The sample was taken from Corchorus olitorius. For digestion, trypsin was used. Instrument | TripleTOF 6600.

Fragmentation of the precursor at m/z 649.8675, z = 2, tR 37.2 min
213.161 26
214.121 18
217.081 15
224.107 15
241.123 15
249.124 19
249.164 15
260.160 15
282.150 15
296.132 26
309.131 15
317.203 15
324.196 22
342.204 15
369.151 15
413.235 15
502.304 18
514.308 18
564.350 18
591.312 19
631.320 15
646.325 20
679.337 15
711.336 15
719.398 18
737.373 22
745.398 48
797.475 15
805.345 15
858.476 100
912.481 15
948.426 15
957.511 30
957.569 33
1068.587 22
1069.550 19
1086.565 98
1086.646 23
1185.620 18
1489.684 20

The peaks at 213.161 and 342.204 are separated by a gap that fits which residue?
The gap amounts to 129.043; the matching residue is glutamate (E) at residue mass 129.043.

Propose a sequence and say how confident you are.
LVEVLNEVVER
Probability correct: 0.99

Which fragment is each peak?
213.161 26 b(2)+
214.121 18 unknown
217.081 15 unknown
224.107 15 unknown
241.123 15 unknown
249.124 19 unknown
249.164 15 unknown
260.160 15 unknown
282.150 15 unknown
296.132 26 unknown
309.131 15 unknown
317.203 15 unknown
324.196 22 b(3)-H2O+
342.204 15 b(3)+
369.151 15 unknown
413.235 15 unknown
502.304 18 y(4)+
514.308 18 unknown
564.350 18 unknown
591.312 19 unknown
631.320 15 y(5)+
646.325 20 unknown
679.337 15 unknown
711.336 15 unknown
719.398 18 unknown
737.373 22 unknown
745.398 48 y(6)+
797.475 15 unknown
805.345 15 unknown
858.476 100 y(7)+
912.481 15 unknown
948.426 15 unknown
957.511 30 y(8)+
957.569 33 unknown
1068.587 22 y(9)-H2O+
1069.550 19 y(9)-NH3+
1086.565 98 y(9)+
1086.646 23 unknown
1185.620 18 y(10)+
1489.684 20 unknown

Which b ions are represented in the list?
b2 and b3.

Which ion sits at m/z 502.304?
At m/z 502.304 the ion is y(4)+, which denotes the last 4 residues (VVER), charge 1+.